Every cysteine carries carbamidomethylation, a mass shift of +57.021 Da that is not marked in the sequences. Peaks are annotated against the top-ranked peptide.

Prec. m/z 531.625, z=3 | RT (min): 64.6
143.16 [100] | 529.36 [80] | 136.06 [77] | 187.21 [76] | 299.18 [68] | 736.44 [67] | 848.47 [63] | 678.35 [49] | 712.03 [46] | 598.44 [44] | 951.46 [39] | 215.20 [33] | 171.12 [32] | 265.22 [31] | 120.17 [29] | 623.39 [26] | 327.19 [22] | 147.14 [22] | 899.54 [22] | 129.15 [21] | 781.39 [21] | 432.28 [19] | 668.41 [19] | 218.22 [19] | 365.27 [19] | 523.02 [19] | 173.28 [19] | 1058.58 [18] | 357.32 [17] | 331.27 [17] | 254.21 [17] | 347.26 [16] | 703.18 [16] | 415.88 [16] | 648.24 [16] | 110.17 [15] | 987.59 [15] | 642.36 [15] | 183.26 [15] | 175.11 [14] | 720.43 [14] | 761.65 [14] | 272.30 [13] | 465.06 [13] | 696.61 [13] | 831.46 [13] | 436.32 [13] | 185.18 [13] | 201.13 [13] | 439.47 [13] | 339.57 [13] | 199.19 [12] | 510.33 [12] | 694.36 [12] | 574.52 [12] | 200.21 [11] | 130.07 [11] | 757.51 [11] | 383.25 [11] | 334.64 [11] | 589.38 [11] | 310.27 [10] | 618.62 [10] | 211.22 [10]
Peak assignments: 147.14 (y_1 +K) | 218.22 (y_2 +A) | 331.27 (y_3 +L) | 432.28 (y_4 +T) | 529.36 (y_5 +P) | 265.22 (y_5(2+)) | 642.36 (y_6 +L) | 757.51 (y_7 +D) | 987.59 (y_9 +TE) | 1058.58 (y_10 +A) | 598.44 (y_11(2+) +H) | 712.03 (y_13(2+) +NL) | 761.65 (y_14(2+) +V) | 171.12 (b_2 +AV) | 951.46 (b_9) | 129.15 (y_1-H2O) | 201.13 (y_2-NH3) | 143.16 (a_2) | 589.38 (y_11-H2O(2+) or b_6-NH3) | 110.17 (imm. H)
Sequence: AVNLHATEDLPTLAK
Conf.: 0.99
Molecular formula: C70H117N19O23 | Monoisotopic mass: 1591.8570 Da | Backbone bonds with an ion: 12 of 14 | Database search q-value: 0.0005 | Observed mass: 1591.853 Da | Stretches of unproven order: N3-L4, T7-E8

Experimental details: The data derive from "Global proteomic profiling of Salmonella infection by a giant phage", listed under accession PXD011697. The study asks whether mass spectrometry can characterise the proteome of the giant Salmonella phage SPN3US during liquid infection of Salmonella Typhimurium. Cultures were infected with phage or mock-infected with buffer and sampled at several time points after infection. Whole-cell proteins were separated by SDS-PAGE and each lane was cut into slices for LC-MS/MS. Sample details: organism: Salmonella enterica serovar Typhimurium; material: cells; medium: M9CA medium with glucose. Enzymatic digestion was performed using trypsin. Mass spectrometer: Orbitrap Fusion Lumos. The fragment scans are low resolution (about ±0.5 m/z).